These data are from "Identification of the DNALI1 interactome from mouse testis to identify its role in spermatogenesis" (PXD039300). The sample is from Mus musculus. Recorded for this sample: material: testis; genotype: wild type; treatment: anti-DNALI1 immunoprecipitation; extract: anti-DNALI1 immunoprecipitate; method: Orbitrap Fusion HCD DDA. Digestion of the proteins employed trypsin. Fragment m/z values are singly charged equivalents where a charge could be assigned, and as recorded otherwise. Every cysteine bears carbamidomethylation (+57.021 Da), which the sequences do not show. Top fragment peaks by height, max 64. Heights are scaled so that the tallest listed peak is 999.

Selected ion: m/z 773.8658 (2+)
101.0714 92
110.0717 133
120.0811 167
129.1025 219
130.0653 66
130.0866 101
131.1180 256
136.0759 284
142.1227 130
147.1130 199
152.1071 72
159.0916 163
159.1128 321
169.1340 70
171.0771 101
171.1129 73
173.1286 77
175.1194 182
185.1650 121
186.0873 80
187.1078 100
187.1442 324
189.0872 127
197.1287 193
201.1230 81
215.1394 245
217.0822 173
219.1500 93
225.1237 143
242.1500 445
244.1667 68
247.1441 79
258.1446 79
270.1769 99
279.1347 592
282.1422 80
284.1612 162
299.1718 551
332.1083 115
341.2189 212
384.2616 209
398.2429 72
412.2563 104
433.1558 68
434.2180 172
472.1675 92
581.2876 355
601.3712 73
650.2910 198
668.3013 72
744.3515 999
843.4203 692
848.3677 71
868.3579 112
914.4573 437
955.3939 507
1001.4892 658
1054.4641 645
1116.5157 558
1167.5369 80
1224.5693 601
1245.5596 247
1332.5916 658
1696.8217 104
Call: LTSEDSAVYFCVR 99%
Precursor mass error: +2.4 ppm
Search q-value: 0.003
Taxon: Mus musculus
Order taken from the database: L1-T2, C11-V12
Labelled peaks: {"744.3515": "y5", "843.4203": "y6", "1001.4892": "y8", "1332.5916": "y11", "1116.5157": "y9", "914.4573": "y7", "581.2876": "y4", "187.1442": "a2", "136.0759": "imm Y", "1245.5596": "y10", "215.1394": "b2", "197.1287": "b2-H2O", "175.1194": "y1", "217.0822": "internal SE", "434.2180": "y3", "120.0811": "imm F", "284.1612": "b3-H2O", "189.0872": "internal TS", "332.1083": "internal SED", "171.0771": "internal TS-H2O", "258.1446": "internal SAV", "171.1129": "internal AV", "433.1558": "internal TSED"}